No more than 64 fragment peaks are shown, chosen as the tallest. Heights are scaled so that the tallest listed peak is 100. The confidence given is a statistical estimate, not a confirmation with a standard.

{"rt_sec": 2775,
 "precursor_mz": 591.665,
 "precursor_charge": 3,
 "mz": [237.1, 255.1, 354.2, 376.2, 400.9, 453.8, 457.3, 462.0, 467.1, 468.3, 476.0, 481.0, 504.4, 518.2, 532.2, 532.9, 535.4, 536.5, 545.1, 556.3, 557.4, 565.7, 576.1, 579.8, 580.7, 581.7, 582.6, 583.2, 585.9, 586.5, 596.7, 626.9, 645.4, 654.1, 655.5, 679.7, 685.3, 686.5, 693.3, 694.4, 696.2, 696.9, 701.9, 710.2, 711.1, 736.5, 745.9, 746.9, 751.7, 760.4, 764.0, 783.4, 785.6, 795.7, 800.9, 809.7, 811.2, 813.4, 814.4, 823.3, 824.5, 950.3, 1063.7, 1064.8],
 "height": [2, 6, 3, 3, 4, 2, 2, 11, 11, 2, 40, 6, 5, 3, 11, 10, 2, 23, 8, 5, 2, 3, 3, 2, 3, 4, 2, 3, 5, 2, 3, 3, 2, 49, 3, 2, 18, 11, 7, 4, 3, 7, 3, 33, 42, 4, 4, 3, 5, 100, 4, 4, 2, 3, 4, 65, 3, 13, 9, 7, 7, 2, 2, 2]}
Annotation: 255.1 -> y2 | 354.2 -> y3 | 457.3 -> b2 | 467.1 -> y4 | 476.0 -> b6(2+) | 532.2 -> b7(2+) | 545.1 -> y9(2+) | 556.3 -> b3 | 557.4 -> b3 isotope | 654.1 -> b9(2+) | 685.3 -> b4 | 710.2 -> y6 or b10(2+) | 760.4 -> b11(2+) | 809.7 -> b12(2+) | 813.4 -> b5 | 814.4 -> b5 isotope | 823.3 -> y7 | 950.3 -> b6
Best candidate: [TMT6plex]-NLVEQHIQDIVVH
P(correct): 0.99
Not ruled out: none
Modified residues: a TMT 6/10/11-plex tag on the N-terminus | Intensity explained: 62% | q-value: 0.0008 | Protein's organism: Homo sapiens | Specificity: one end was not made by the enzyme | Order not fixed by the main ion series: N1-L2, Q8-D9

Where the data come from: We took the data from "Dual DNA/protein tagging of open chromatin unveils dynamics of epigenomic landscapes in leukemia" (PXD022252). Source organism: Homo sapiens. The sample: material: nuclear lysate; extract: streptavidin enrichment of biotin-tagged chromatin proteins. The peptides come from proteins digested with trypsin. The instrument in this experiment was LTQ Orbitrap; ions were fragmented by CID. Low-resolution MS/MS; allow 0.5 m/z on fragment masses.